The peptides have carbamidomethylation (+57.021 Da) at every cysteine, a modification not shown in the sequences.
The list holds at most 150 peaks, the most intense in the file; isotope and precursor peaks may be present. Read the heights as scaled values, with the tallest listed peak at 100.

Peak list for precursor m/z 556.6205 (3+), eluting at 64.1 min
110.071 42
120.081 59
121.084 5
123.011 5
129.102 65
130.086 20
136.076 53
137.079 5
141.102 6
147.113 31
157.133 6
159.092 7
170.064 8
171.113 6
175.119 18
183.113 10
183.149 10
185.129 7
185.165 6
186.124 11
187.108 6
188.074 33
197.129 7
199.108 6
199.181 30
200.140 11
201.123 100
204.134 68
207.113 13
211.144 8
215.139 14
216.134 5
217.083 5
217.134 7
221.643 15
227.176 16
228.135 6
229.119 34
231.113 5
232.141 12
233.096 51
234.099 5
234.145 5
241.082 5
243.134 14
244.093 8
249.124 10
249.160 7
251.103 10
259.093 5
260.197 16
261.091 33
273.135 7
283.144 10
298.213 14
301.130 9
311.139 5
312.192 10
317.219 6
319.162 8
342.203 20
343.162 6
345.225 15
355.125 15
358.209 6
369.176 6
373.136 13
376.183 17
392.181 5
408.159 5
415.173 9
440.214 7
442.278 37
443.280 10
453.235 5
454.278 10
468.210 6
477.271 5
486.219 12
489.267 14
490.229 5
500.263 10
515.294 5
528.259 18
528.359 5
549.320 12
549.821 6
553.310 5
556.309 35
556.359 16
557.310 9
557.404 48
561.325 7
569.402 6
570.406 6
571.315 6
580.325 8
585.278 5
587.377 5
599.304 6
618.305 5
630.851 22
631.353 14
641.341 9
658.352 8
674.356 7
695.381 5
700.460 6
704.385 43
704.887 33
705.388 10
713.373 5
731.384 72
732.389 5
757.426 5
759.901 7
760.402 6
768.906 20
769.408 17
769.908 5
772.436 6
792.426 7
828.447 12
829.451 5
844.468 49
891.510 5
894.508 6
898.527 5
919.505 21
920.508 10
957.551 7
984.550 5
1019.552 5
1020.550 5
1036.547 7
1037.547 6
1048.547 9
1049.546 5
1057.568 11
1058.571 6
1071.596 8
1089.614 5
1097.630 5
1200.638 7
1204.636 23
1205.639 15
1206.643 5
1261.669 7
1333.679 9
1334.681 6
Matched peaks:
147.113,y1 +K
204.134,y2 +G
319.162,y3 +D
376.183,y4 +G
489.267,y5 +I
618.305,y6 +E
828.447,y8 +PI
984.550,y9 +R
1097.630,y10 +I
549.320,y10^2+
630.851,y11^2+ +Y
704.385,y12^2+ +F
768.906,y13^2+ +E
261.091,b2 +ME
408.159,b3 +F
129.102,y1-H2O
130.086,y1-NH3
186.124,y2-H2O
187.108,y2-NH3
695.381,y12-H2O^2+
759.901,y13-H2O^2+
233.096,a2
343.162,internal-IGDG
580.325,internal-FYIR
120.081,Imm-F
136.076,Imm-Y
121.084,Imm-F 13C
137.079,Imm-Y 13C
234.099,a2 13C
549.821,y10^2+ 13C
631.353,y11^2+ 13C
704.887,y12^2+ 13C
705.388,y12^2+ 13C2
760.402,y13-H2O^2+ 13C
769.408,y13^2+ 13C
769.908,y13^2+ 13C2
829.451,y8 13C
Proposed peptide: MEFYIRPIEIGDGK, 0.99
Calculated monoisotopic mass: 1666.8389 Da
Precursor mass error: +0.5 ppm
Explained intensity: 34%
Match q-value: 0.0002
Order not fixed by the main ion series: P7-I8

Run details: Digest: trypsin. Acquisition details: instrument Orbitrap Exploris 480, fragmentation HCD.